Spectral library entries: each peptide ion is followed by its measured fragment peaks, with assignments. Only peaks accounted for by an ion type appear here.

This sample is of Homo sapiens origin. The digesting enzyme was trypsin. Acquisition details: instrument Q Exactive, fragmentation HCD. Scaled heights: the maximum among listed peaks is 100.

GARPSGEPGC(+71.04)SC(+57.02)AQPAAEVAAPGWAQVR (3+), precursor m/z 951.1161
101.0712	3	a2
133.0426	2	C(cam) immonium
141.1021	10	PA-CO internal
155.0813	3	PG internal
169.0968	19	PA internal
175.1188	11	y1
200.1029	2	AQ internal
201.0869	7	AE internal
240.1338	24	PAA internal
248.0703	2	SC(+57.02) internal
257.1616	2	y2-NH3
285.1655	10	b3
297.1549	2	AQP internal
300.1547	3	AEV internal
329.1289	2	PGC(+71.04) internal
360.1344	2	C(+57.02)AQ internal
369.1760	27	PAAE internal
407.2204	11	y7²⁺
412.1937	2	APGW internal
416.1596	2	PGC(+71.04)S internal
442.7390	2	y8²⁺
468.2441	9	PAAEV internal
473.2824	7	y4
526.2757	2	b6
539.2780	6	PAAEVA internal
627.3193	6	a7
647.2292	3	PGC(+71.04)SC(+57.02)A internal
651.2691	8	b13²⁺
655.3128	47	b7
715.2974	11	b14²⁺
716.3804	7	y6
763.8193	3	b15²⁺
766.8930	3	y15-H2O²⁺
796.4028	7	y7-NH3
799.3380	4	b16²⁺
809.3834	10	b9
813.4347	100	y7
834.8619	3	b17²⁺
884.4716	44	y8
890.8640	3	b18-NH3²⁺
899.3814	7	b18²⁺
955.5093	57	y9
983.4246	3	b10
984.4248	4	b20²⁺
1054.5736	26	y10
1070.4674	4	b11
1183.6166	24	y11
1230.4899	4	b12
1254.6542	21	y12
1273.5310	6	a13
1301.5261	14	b13
1401.6014	15	a14
1422.7429	53	y14
1429.5908	44	b14
Est. probability: 90%